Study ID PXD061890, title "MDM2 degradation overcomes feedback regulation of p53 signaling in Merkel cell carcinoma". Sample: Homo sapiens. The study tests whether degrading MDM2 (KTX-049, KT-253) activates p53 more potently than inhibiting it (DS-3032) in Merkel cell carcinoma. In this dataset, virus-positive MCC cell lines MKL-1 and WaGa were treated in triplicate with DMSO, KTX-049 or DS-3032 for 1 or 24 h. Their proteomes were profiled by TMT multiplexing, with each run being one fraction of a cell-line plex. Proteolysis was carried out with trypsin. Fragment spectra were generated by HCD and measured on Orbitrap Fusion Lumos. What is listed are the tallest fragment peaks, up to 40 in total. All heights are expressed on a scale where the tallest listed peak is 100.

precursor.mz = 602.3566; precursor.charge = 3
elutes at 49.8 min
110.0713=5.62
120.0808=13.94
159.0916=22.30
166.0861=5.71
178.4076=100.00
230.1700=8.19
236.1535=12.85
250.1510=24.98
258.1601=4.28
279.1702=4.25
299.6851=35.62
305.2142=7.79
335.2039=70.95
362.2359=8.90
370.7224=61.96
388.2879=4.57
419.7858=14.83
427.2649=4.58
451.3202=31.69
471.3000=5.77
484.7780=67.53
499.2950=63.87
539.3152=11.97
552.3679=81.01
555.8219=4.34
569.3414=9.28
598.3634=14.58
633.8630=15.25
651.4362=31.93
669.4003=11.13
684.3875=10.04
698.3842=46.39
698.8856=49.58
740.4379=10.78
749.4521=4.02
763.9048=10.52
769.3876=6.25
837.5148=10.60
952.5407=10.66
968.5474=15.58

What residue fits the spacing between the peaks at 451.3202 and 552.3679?
Gap of 101.0477 observed, consistent with residue mass 101.0477 for threonine (T).

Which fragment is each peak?
y1 +K(+304.21) at 451.3202, y2 +T at 552.3679, y3 +V at 651.4362, y4 +W at 837.5148, y5 +D at 952.5407, b1 +(+304.21)-G at 362.2359, b2 +H at 499.2950, b2^2 at 250.1510, b3 +V at 598.3634, b3^2 at 299.6851, b4 +A at 669.4003, b4^2 at 335.2039, b5 +A at 740.4379, b5^2 at 370.7224, b6^2 +L at 427.2649, b7 +D at 968.5474, b7^2 at 484.7780, a2 at 471.3000, imm(H) at 110.0713, imm(W) at 159.0916, cleaved tag at 305.2142

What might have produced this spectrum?
1. (+304.21)-GHVAALDWVTK(+304.21) 99%